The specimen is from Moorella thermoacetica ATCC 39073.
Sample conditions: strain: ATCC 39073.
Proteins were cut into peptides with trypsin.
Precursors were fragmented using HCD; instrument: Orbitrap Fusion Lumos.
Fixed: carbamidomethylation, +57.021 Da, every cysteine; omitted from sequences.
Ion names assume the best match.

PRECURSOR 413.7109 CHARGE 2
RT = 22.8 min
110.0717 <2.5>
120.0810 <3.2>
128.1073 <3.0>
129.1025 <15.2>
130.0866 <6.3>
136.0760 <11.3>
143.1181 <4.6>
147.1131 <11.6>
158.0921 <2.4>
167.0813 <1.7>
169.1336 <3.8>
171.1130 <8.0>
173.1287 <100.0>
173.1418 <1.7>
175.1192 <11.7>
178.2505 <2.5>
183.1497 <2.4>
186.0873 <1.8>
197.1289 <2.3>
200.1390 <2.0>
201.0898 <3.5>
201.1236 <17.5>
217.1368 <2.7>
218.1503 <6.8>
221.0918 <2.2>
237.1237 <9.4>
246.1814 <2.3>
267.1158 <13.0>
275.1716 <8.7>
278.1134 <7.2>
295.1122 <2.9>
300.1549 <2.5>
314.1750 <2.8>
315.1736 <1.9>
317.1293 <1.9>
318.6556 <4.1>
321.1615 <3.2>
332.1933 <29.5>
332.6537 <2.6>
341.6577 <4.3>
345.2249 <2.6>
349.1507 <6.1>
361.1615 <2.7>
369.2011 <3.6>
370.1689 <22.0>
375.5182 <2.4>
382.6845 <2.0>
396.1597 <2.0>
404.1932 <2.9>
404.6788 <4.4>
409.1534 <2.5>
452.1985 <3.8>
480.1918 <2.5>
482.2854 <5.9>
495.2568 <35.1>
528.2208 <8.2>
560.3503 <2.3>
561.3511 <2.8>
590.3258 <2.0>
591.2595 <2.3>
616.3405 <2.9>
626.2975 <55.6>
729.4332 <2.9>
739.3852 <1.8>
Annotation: 147.11: y1 +K | 218.15: y2 +A | 275.17: y3 +G | 332.19: y4 +G | 495.26: y5 +Y | 626.30: y6 +M | 739.39: y7 +L | 201.12: b2 +SL | 129.10: y1-H2O | 130.09: y1-NH3 | 200.14: y2-H2O | 591.26: b6-H2O | 173.13: a2 | 186.09: internal GGA | 221.09: internal YG | 267.12: internal MY-CO | 278.11: internal YGG | 295.11: internal MY | 349.15: internal YGGA | 409.15: internal MYGG | 136.08: Imm-Y
Peptide: SLMYGGAK [99%]
Formula: C36H59N9O11S; Calculated monoisotopic mass: 825.4055 Da; Precursor error: +2.1 ppm; Bonds covered: 7 of 7; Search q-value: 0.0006; Precursor neutral mass: 825.407 Da; Specificity: one end was not made by the enzyme; Order taken from the database: none